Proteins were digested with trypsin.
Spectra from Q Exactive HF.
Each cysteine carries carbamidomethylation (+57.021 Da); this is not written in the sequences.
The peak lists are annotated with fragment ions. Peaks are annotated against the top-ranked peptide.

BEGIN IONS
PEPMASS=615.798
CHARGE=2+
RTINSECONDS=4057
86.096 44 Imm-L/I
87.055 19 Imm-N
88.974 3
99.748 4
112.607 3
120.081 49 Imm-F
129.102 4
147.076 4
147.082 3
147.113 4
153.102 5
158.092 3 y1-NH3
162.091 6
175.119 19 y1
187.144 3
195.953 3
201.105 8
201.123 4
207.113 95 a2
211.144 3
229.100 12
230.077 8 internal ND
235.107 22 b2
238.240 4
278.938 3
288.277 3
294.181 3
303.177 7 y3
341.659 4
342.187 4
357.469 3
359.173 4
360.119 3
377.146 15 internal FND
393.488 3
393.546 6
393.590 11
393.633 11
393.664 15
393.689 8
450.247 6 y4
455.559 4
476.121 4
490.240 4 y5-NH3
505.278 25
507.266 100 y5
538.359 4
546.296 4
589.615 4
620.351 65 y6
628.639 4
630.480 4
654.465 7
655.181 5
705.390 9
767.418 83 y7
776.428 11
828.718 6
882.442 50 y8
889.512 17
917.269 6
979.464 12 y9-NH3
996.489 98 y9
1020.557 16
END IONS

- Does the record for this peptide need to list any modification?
  No.

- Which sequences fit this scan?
  1. SFNDFLGFGAR, very high